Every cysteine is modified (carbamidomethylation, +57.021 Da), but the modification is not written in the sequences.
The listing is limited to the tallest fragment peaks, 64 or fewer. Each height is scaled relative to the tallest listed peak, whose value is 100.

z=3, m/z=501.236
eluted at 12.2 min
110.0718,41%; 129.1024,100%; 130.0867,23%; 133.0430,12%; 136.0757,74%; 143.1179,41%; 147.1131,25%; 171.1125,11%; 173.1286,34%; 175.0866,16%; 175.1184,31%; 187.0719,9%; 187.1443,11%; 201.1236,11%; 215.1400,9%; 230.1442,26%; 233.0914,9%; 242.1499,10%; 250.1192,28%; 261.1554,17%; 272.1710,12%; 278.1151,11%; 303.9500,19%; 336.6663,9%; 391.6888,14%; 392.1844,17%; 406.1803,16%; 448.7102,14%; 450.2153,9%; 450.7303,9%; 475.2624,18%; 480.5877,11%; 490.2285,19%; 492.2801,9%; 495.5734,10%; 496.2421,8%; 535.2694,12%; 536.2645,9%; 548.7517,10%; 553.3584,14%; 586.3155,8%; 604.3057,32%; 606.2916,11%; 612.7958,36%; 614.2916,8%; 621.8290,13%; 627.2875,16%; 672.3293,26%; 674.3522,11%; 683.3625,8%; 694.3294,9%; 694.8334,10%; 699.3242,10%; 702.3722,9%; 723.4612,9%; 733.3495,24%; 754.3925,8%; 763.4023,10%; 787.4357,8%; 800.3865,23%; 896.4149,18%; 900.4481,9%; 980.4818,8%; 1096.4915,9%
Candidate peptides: {"NYKAEYEEDRGK": 0.99}
Molecular formula: C64H96N18O24; Theoretical neutral mass: 1500.6845 Da; Cleavages seen: 8 of 11; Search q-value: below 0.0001; Protein: Nebulin (Neb, A0A571BF58); Residues: 452-463; Neutral mass: 1500.686 Da; Residues whose order the peaks leave open: A4-E5, D9-G11
Interpreted peaks: 129.1024 -> y1-H2O; 130.0867 -> y1-NH3; 136.0757 -> immonium Y; 147.1131 -> y1; 250.1192 -> a2; 278.1151 -> b2; 448.7102 -> y7²⁺; 475.2624 -> y4; 548.7517 -> y9²⁺; 604.3057 -> y5; 606.2916 -> b5; 612.7958 -> y10²⁺; 694.3294 -> y11²⁺; 694.8334 -> y11²⁺ isotope; 733.3495 -> y6; 896.4149 -> y7; 1096.4915 -> y9

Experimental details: Taxonomy: Mus musculus. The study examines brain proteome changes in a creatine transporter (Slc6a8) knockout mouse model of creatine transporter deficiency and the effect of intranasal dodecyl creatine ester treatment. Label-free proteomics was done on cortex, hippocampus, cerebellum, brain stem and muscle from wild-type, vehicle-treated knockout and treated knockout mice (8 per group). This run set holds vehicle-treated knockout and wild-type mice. Tissue proteins run briefly into an SDS-PAGE gel, single band excised, trypsin digested; label-free shotgun LC-MS/MS on a Q Exactive HF; Mascot search against mouse SwissProt. Proteins were proteolysed with trypsin. The spectra come from Q Exactive HF, and fragmentation was by HCD.